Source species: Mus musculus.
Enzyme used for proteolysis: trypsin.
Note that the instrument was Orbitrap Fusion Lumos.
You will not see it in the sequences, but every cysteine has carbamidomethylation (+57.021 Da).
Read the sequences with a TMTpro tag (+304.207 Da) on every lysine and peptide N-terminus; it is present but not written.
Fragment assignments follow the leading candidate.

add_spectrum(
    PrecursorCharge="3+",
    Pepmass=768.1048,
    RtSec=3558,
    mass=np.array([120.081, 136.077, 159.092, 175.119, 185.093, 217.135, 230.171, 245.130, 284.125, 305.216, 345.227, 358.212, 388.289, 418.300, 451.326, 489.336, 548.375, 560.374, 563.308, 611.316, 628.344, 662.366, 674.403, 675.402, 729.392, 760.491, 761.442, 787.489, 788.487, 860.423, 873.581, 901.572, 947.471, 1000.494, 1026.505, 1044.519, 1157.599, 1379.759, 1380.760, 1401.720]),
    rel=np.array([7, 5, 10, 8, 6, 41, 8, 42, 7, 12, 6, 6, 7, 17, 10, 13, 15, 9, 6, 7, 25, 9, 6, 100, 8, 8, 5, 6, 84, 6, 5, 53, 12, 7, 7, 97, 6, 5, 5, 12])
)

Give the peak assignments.
b_4 at 675.402, y_10 at 1044.519, b_5 at 788.487, b_6 at 901.572, PF internal at 245.130, PF-CO internal at 217.135, y_6 at 628.344, b_1 at 418.300, b_2 at 489.336, y_13 at 1401.720, tag ion at 305.216, y_9 at 947.471, b_3 at 560.374, y_7 at 729.392, a_5 at 760.491, y_1 at 175.119, imm(F) at 120.081, y_6-NH3 at 611.316, PGE internal at 284.125, y_10-H2O at 1026.505, PS internal at 185.093, y_11 at 1157.599, y_3 at 345.227, LPF internal at 358.212, a_6 at 873.581

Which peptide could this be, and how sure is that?
LAADLLPFIPSMTPGEVAR
Assignment confidence: firm, 99%

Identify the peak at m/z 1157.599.
At m/z 1157.599: y_11, corresponding to the last 11 residues (IPSMTPGEVAR), charge 1+.

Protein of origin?
FAST kinase domain-containing protein 4 (Tbrg4, Q91YM4), residues 314 to 332.